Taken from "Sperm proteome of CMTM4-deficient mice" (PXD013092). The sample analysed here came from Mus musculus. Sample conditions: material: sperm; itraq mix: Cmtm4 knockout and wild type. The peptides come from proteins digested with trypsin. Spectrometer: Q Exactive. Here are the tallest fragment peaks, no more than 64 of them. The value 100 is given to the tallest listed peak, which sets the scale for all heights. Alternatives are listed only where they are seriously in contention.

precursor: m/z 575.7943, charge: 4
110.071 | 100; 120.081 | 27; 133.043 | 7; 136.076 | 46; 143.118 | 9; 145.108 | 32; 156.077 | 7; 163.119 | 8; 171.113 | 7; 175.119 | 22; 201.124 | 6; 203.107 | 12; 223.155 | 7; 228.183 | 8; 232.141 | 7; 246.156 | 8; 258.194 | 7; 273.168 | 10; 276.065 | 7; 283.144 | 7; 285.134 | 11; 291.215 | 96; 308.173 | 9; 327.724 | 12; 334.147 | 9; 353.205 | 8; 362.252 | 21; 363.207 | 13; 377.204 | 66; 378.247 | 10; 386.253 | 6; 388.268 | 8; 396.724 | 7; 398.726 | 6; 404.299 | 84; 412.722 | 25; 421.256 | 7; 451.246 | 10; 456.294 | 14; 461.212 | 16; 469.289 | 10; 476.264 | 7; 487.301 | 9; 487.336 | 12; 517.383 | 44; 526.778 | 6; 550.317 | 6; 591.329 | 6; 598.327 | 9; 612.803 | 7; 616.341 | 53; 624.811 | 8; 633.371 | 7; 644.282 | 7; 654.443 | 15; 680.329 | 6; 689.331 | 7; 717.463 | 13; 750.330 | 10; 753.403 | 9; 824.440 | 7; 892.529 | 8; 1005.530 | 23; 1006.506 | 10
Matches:
  (+144.10)-QLTEHAVEGDC(+57.02)DFHILK(+144.10): 99%
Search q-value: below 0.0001
From protein: Alpha-2-HS-glycoprotein (Ahsg, P29699)
Protein positions: 104-120
Taxon: Mus musculus
Measured neutral mass: 2299.148 Da
Order not shown by the fragments: G9-D10, C11-D12
Labelled peaks: 291.215 [y1] | 404.299 [y2] | 517.383 [y3] | 654.443 [y4] | 327.724 [y4++] | 624.811 [y9++] | 689.331 [y10++] | 273.168 [b1] | 386.253 [b2] | 487.301 [b3] | 616.341 [b4] | 753.403 [b5] | 377.204 [b5++] | 824.440 [b6] | 412.722 [b6++] | 526.778 [b8++] | 612.803 [b10++] | 750.330 [b12++] | 680.329 [y10-H2O++] | 469.289 [b3-H2O] | 598.327 [b4-H2O] | 143.118 [int. AV-CO] | 171.113 [int. AV] | 276.065 [int. DC(+57.02)] | 285.134 [int. FH] | 308.173 [int. HAV] | 110.071 [H immonium] | 120.081 [F immonium] | 133.043 [C(cam) immonium] | 145.108 [whole tag]